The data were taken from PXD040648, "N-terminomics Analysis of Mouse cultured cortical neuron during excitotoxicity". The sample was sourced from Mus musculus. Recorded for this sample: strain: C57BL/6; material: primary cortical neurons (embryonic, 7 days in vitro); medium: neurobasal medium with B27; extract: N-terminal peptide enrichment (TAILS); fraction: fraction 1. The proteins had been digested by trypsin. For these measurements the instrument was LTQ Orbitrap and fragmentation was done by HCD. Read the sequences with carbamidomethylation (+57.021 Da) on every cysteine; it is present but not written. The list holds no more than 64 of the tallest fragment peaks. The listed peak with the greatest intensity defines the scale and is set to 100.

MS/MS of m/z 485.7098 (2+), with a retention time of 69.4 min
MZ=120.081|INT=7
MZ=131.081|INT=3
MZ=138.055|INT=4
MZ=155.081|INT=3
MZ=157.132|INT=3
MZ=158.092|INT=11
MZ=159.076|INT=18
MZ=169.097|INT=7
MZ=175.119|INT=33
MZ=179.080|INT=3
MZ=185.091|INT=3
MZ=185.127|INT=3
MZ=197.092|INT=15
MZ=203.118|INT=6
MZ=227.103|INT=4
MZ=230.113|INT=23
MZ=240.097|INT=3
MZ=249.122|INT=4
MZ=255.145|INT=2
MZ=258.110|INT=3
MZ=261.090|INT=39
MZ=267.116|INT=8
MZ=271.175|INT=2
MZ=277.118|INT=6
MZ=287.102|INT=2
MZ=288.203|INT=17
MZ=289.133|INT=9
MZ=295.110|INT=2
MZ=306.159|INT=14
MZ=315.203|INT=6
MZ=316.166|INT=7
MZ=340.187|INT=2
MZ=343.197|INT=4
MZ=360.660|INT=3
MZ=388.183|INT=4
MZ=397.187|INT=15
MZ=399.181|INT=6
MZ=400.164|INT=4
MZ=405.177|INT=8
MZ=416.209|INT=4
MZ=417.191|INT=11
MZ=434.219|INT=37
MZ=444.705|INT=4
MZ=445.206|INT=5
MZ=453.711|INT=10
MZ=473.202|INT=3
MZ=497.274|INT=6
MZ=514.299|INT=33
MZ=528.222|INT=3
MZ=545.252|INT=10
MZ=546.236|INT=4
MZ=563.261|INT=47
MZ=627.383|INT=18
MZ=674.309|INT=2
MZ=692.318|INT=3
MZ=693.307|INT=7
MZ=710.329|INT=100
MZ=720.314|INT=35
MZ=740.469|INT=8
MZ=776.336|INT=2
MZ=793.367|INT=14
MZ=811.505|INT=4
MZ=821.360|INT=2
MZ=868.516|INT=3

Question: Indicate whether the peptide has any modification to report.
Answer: Yes, list acetylation on the N-terminus and oxidation on M2.

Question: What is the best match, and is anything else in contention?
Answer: [+42.0106]-AM[+15.9949]FEQMR, almost certain, 99%

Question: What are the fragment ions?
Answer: 175.119 y1 +R; 306.159 y2 +M; 434.219 y3 +Q; 563.261 y4 +E; 710.329 y5 +F; 261.090 b2 +[+42.0106]-AM[+15.9949]; 158.092 y1-NH3; 289.133 y2-NH3; 416.209 y3-H2O; 417.191 y3-NH3; 545.252 y4-H2O; 546.236 y4-NH3; 692.318 y5-H2O; 693.307 y5-NH3; 793.367 y6-CH4SO; 197.092 b2-CH4SO; 473.202 b4-CH4SO; 453.711 p-CH4SO++; 230.113 int EQ-CO; 240.097 int EQ-H2O; 249.122 int FE-CO; 258.110 int EQ; 267.116 int M[+15.9949]F-CO; 277.118 int FE; 295.110 int M[+15.9949]F; 405.177 int FEQ; 120.081 imm. F

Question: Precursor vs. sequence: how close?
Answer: Using the theoretical m/z of 485.7097, one obtains an error of +0.2 ppm.